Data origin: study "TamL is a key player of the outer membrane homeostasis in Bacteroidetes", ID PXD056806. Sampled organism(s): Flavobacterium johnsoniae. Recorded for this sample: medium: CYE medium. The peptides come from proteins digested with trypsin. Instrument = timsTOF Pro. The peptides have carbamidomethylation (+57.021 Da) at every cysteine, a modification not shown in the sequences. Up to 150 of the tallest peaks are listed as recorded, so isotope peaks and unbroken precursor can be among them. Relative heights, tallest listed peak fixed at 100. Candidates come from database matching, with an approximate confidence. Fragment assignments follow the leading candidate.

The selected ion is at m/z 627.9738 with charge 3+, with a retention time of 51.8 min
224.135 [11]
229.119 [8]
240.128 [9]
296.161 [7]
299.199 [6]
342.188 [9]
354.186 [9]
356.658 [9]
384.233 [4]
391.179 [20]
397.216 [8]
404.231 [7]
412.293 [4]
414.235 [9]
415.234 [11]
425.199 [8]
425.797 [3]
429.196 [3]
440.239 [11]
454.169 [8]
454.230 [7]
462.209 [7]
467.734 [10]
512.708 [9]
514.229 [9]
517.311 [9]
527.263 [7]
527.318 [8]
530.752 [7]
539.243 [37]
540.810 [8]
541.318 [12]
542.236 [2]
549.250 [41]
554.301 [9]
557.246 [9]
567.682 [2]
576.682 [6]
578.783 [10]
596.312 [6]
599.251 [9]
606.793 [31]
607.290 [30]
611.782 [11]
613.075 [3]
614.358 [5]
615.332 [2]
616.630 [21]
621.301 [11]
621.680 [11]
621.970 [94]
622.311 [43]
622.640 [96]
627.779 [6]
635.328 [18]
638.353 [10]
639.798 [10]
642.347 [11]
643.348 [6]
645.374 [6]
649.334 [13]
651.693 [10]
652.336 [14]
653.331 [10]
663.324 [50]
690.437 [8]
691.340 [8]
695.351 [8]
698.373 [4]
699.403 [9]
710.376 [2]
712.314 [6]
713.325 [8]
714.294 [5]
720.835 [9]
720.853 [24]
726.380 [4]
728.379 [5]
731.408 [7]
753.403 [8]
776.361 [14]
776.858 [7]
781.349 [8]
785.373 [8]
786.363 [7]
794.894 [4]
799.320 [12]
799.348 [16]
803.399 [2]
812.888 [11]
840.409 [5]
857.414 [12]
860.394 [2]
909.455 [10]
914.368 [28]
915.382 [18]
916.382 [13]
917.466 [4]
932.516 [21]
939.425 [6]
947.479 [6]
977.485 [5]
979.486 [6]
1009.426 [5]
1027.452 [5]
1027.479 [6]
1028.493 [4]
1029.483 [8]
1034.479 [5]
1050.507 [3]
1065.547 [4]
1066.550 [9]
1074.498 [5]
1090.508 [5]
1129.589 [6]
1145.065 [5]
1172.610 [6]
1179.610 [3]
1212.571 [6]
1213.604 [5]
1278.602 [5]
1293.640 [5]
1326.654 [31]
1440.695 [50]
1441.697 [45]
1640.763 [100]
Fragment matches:
224.14  b2-H2O
229.12  internal-DL
296.16  b3-NH3
356.66  y6^2+
391.18  y3
412.29  internal-LGKL
414.24  internal-DLGK
425.20  b4-NH3
429.20  internal-IAED
514.23  y9^2+
539.24  b5-H2O
549.25  y5
557.25  b5
606.79  y11^2+
607.29  y11^2+ 13C
621.97  parent-H2O^3+
652.34  b6-H2O
663.32  y12^2+
712.31  y6
720.85  y13^2+
776.36  y14-H2O^2+
776.86  y14-H2O^2+ 13C
781.35  y7-H2O
785.37  y14^2+
799.35  y7
914.37  y8
1009.43  y9-H2O
1027.45  y9
1065.55  b10-H2O
1066.55  b10-NH3
1212.57  y11
1440.70  y13
1441.70  y13 13C
1640.76  y15
Candidate: QIAEDLGKLDSYSADEK
Conf.: 99%
Also possible: none
Modified residues: none
Chemical formula: C80H128N20O32
Intensity explained: 46%
Cleavages seen: 11 of 16
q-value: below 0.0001
Species: Flavobacterium johnsoniae
Precursor neutral mass: 1880.900 Da
Order not fixed by the main ion series: Q1-I2, G7-K8, S13-A14, D15-K17